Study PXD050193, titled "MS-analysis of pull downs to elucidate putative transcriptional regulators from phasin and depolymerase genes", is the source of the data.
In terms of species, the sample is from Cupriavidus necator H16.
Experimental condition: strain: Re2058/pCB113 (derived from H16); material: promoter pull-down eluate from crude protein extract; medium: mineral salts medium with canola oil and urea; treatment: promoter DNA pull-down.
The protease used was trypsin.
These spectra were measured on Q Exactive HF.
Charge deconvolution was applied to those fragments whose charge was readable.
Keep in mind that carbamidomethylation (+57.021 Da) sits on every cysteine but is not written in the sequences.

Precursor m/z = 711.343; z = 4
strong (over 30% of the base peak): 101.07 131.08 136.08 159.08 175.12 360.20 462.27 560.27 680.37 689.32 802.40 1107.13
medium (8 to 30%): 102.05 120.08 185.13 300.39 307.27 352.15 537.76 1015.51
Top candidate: SAAGTASGM[Oxidation]LDSSAVGTLAYGGVIEAEGQR
Certainty: about even
Alternatives: none in contention
Observed mass: 2841.343 Da
Annotated peaks: 136.08 immonium Y; 159.08 b2; 802.40 y7; 131.08 a2; 175.12 y1; 101.07 immonium Q; 360.20 y3; 689.32 y6; 560.27 y5; 102.05 immonium E; 185.13 internal LA; 1015.51 y10